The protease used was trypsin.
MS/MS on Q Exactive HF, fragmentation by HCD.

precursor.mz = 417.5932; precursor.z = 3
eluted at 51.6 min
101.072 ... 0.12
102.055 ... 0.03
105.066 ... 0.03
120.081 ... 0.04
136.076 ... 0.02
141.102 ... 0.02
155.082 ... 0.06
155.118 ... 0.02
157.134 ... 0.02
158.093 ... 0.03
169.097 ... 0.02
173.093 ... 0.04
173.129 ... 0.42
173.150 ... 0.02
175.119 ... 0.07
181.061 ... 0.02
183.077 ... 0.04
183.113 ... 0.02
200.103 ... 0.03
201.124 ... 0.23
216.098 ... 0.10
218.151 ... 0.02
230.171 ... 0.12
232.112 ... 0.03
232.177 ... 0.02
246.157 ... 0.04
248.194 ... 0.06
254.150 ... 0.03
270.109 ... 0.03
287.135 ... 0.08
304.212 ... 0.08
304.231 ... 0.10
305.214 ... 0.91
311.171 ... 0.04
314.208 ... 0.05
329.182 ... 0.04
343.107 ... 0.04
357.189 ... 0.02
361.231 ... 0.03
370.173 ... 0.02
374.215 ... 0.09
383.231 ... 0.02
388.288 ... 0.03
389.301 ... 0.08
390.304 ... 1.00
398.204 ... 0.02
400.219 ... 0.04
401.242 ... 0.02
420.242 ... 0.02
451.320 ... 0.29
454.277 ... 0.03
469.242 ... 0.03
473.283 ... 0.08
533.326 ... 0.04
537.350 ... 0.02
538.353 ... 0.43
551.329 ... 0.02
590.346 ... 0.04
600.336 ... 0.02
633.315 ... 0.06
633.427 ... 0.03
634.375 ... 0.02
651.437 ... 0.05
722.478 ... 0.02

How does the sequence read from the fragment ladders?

A precursor at m/z 417.5932 with charge 3+ means a neutral mass of 1249.758 Da.

y series read C-terminus first; origin at water plus a proton (19.018):
y1 451.320: +432.302 = K(+304.21)
y2 538.353: +87.033 = S
y3 651.437: +113.084 = L/I
y4 722.478: +71.041 = A
Interval from the last y ion to the full peptide (MH+): 528.29 = a gap, not read here

b-ion series, N-terminus onward, starting at 1.007 (a proton):
b2 201.124: +200.117 = tentatively L/I + S, or T + V, order unknown
b3 314.208: +113.084 = L/I
b4 401.242: +87.034 = S
b6 600.336: +199.094 = tentatively A + Q, order unknown
Step from the last b ion to MH+ less water: 632.42 = a gap, not read here

The complement of y 722.478 lies 128.05 from b 401.242: Q

Combined: [gap 200.117]LSQALSK[TMTpro]. These steps give only the mass of each gap. Any L could be I.

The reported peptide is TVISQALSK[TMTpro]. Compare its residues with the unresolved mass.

The gap of 200.117 is TV, calculated 200.116.
Its calculated mass is 1249.757 Da, and the precursor gives 1249.758.

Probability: 99%
Labelled peaks: immonium Q = 101.072, a(2) = 173.129, b(2)-H2O = 183.113, b(2) = 201.124, int. SQA = 287.135, tag ion = 305.214, int. ISQ-H2O = 311.171, b(3) = 314.208, int. ISQ = 329.182, b(4)-H2O = 383.231, int. ISQA = 400.219, b(4) = 401.242, y(1) = 451.320, y(2) = 538.353, b(6) = 600.336, y(3)-H2O = 633.427, y(3) = 651.437, y(4) = 722.478